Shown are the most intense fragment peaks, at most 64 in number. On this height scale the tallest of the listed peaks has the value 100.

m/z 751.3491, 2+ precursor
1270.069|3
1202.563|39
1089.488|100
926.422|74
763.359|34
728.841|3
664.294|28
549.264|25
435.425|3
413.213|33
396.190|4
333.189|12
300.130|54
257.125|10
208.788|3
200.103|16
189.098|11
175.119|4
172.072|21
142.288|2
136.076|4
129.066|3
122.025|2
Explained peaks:
  136.076 immonium Y
  172.072 b2+
  175.119 y1+
  200.103 internal AQ
  300.130 b3+
  333.189 y3+
  396.190 b4-NH3+
  413.213 b4+
  549.264 y5+
  664.294 y6+
  763.359 y7+
  926.422 y8+
  1089.488 y9+
  1202.563 y10+
Sequence: [Carbamyl]-GAQLYYVDSEGTR (likely, 80%) or something else (long shot, 20%)

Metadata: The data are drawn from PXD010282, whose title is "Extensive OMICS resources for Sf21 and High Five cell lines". The study's record names Spodoptera frugiperda and Trichoplusia ni. The protein sample was treated with trypsin for digestion. The peak lists were processed by MaxQuant, which moves fragments of known charge to their 1+ m/z.